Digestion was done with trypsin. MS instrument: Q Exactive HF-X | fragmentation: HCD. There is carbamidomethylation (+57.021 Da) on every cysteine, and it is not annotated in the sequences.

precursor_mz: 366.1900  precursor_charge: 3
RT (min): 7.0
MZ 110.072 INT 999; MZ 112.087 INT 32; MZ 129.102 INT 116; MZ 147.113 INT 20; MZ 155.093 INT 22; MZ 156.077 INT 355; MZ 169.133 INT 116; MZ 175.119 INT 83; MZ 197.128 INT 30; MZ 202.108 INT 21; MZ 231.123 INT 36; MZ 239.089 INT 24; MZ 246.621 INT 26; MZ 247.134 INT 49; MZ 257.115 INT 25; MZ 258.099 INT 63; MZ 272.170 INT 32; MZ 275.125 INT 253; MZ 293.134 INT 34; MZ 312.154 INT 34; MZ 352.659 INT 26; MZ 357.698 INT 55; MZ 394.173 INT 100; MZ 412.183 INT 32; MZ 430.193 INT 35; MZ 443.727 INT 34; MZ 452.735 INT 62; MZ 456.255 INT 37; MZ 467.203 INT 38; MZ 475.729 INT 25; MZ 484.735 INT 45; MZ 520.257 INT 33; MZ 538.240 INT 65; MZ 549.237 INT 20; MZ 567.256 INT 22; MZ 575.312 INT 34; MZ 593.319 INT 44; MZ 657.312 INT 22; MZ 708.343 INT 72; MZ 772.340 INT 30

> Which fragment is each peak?
* 175.119 = y1 +R
* 272.170 = y2 +P
* 520.257 = y4 +TM(ox)
* 657.312 = y5 +H
* 772.340 = y6 +D
* 484.735 = y8²⁺ +PV
* 456.255 = y4-CH4SO
* 593.319 = y5-CH4SO
* 708.343 = y6-CH4SO
* 452.735 = y8-CH4SO²⁺
* 475.729 = y8-H2O²⁺
* 312.154 = int(PVD)
* 110.072 = immonium H
* 112.087 = immonium R-NH3

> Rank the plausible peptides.
* KPVDHTM(ox)PR | 99%

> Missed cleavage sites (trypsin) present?
There are none.

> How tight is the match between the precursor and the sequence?
With a calculated m/z of 366.1904, the error comes to -1.2 ppm.

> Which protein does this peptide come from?
PTI1-like tyrosine-protein kinase 1 (PTI11, Q8H1G6), residues 275 to 283; number of other genes with the same peptide: 11.